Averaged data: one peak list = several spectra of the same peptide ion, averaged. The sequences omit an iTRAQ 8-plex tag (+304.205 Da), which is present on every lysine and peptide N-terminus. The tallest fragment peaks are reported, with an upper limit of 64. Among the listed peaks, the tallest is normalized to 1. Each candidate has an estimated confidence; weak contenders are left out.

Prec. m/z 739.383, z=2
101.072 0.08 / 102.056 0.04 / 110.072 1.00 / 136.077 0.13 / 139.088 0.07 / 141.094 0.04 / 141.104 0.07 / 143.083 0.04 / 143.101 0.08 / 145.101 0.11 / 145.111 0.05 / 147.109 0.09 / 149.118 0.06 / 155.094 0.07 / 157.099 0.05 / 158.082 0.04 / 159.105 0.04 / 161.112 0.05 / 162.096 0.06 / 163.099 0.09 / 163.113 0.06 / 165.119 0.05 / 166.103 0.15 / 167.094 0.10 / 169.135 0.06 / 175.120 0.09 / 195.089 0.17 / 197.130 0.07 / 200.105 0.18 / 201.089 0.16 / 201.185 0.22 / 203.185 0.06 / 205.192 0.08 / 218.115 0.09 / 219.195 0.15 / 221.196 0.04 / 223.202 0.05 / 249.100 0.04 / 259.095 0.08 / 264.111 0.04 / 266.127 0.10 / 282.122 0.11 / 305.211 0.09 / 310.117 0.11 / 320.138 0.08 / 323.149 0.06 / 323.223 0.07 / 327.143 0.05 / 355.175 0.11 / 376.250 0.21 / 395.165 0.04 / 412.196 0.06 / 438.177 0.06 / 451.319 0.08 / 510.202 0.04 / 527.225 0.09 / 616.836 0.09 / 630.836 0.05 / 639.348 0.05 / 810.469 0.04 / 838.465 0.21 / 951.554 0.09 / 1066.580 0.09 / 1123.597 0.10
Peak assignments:
218.115,y2 +QA
355.175,y3 +H
412.196,y4 +G
527.225,y5 +N[+0.9840]
376.250,b1 +A
838.465,b5
951.554,b6 +I
1066.580,b7 +N[+0.9840]
1123.597,b8 +G
630.836,b9^2+ +H
200.105,y2-H2O
201.089,y2-NH3
510.202,y5-NH3
810.469,a5
167.094,GH-CO internal
195.089,GH internal
266.127,HQ internal
310.117,N[+0.9840]GH internal
323.149,GHQ internal
438.177,N[+0.9840]GHQ internal
101.072,imm Q
110.072,imm H
136.077,imm Y
305.211,whole tag
Peptide: AAIDYIN[+0.9840]GHQA
Certainty: 99%
Mods: deamidation on N7 | Chemical formula: C58[13C]7H100N17[15N]O21 | Explained intensity: 55% | Cleavages seen: 6 of 10 | Residues the ladder does not order: A2-Y5, Q10-A11

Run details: The sample analysed here came from Escherichia coli. Fragmentation was carried out by HCD.